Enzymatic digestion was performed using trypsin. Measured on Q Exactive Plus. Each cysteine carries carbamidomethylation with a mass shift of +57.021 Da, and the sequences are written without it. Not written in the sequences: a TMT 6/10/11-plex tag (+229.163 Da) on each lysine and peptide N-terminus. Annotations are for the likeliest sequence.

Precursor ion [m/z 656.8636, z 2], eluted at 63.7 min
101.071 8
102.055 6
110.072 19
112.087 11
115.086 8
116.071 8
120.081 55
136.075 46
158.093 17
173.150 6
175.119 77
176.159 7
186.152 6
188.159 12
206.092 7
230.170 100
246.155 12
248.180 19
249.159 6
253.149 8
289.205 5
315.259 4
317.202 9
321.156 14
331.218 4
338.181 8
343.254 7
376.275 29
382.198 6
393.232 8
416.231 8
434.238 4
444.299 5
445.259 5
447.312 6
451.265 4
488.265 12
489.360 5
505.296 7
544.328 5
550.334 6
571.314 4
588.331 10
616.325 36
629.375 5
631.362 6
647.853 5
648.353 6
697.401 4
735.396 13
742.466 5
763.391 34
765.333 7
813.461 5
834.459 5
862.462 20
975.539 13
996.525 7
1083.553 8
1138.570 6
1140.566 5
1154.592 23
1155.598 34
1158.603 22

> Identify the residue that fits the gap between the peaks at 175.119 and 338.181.
The separation is 163.062, consistent with tyrosine (Y) at residue mass 163.063.

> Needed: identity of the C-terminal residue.
Arginine (R)

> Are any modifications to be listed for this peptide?
None to report.

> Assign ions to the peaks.
- y1 +R, 175.12
- y2 +Y, 338.18
- y3 +L, 451.27
- y4 +V, 550.33
- y5 +F, 697.40
- y8 +GNQ, 996.53
- b1 +S, 317.20
- b3 +GN, 488.27
- b4 +Q, 616.33
- b5 +F, 763.39
- b6 +V, 862.46
- b7 +L, 975.54
- y1-17, 158.09
- y2-17, 321.16
- y3-17, 434.24
- a1, 289.21
- a4, 588.33
- a5, 735.40
- precursor-18^2, 647.85
- precursor-17^2, 648.35
- Q immonium, 101.07
- R-17 immonium, 112.09
- F immonium, 120.08
- Y immonium, 136.08
- cleaved tag, 230.17

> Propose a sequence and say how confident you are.
- SGNQFVLYR (confidence 99%)

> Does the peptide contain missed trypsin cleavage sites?
Missed cleavages: none.

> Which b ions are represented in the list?
b1, b3, b4, b5, b6 and b7.

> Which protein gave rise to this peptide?
Kininogen-2 (KNG2, P01045), residues 49 to 57; the same sequence is also encoded elsewhere (other genes: 1).